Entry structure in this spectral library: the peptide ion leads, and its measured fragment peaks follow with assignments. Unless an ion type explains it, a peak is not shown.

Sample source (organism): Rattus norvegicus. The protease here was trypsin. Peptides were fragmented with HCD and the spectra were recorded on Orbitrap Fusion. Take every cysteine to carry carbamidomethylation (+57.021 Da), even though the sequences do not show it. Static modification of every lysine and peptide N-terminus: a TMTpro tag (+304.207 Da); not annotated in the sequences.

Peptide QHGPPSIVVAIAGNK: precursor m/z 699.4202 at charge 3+
157.133|4 = AI-CO internal
185.128|4 = AI internal
264.134|7 = PPS-H2O internal
270.181|4 = VVA internal
282.145|4 = PPS internal
285.670|4 = b2++
305.214|21 = whole tag
314.180|44 = b3++
339.166|3 = GPPS internal
362.706|43 = b4++
395.229|4 = PPSI internal
405.278|3 = a1
411.233|9 = b5++
433.273|22 = b1
445.744|67 = b6-H2O++
451.320|33 = y1
454.749|47 = b6++
494.297|5 = PPSIV internal
502.286|81 = b7-H2O++
511.291|57 = b7++
542.337|6 = a2
551.819|4 = b8-H2O++
552.321|6 = b2-H2O
560.825|100 = b8++
565.363|14 = y2
570.331|33 = b2
605.358|5 = y3-NH3
610.359|38 = b9++
622.384|58 = y3
627.353|37 = b3
645.878|17 = b10++
646.379|19 = b10++ isotope
676.394|4 = y4-NH3
693.421|49 = y4
806.505|13 = y5
877.542|10 = y6
976.610|5 = y7
1120.640|4 = b8
1121.646|4 = b8 isotope
Confidence: 99%

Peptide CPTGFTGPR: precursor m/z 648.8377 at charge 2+
120.081|17 = immonium F
158.092|13 = y1-NH3
175.119|29 = y1
255.145|63 = y2-NH3
256.129|14 = PTG internal
272.172|21 = y2
305.214|41 = whole tag
312.167|59 = y3-NH3
329.193|29 = y3
403.198|15 = PTGF internal
413.214|22 = y4-NH3
430.241|17 = y4
437.250|49 = a1
465.245|94 = b1
504.245|16 = PTGFT internal
561.266|9 = PTGFTG internal
634.331|19 = y6
663.346|13 = b3
720.367|31 = b4
735.378|9 = y7
815.405|29 = y8-NH3
832.431|100 = y8
839.440|14 = a5
867.435|20 = b5
968.483|9 = b6
Confidence: 99%

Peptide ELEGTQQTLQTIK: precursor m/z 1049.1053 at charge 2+
212.103|7 = TQ-H2O internal
230.114|5 = TQ internal
305.214|41 = whole tag
406.262|22 = a1
434.257|65 = b1
451.320|100 = y1
519.345|8 = a2
547.341|20 = b2
564.403|28 = y2
665.451|32 = y3
676.384|26 = b3
733.404|15 = b4
776.483|15 = y4-NH3
793.510|17 = y4
834.451|11 = b5
906.595|17 = y5
962.511|15 = b6
989.629|5 = y6-H2O
1007.641|7 = y6
1090.570|18 = b7
1191.619|11 = b8
1286.696|7 = b9-H2O
1287.690|8 = b9-H2O isotope
1415.738|7 = b10-NH3
Confidence: 99%